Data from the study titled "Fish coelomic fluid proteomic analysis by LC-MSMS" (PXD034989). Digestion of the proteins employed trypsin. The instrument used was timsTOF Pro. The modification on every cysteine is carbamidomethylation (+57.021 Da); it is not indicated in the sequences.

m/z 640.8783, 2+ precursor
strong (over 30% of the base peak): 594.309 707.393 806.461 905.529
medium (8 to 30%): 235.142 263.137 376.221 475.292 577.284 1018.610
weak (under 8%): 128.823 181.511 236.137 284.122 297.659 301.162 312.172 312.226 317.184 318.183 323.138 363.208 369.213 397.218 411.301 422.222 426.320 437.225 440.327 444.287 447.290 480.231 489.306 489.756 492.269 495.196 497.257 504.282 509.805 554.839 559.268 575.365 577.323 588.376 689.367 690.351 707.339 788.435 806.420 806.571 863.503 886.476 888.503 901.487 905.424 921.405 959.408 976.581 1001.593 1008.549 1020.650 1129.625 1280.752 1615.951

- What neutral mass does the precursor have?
  1279.742 Da, the result of (m/z minus 1.00728) times 2.

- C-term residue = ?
  Arginine (R).

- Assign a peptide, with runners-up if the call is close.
  YVIVVLPGQHR 0.99

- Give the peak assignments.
  * 235.142 = a2
* 263.137 = b2
* 297.659 = y5 2+
* 312.172 = y2
* 312.226 = internal VIV
* 376.221 = b3
* 422.222 = y3-H2O
* 475.292 = b4
* 480.231 = y4-NH3
* 497.257 = y4
* 509.805 = y9 2+
* 577.284 = y5-NH3
* 594.309 = y5
* 707.393 = y6
* 806.461 = y7
* 888.503 = y8-NH3
* 905.529 = y8
* 1001.593 = y9-NH3
* 1018.610 = y9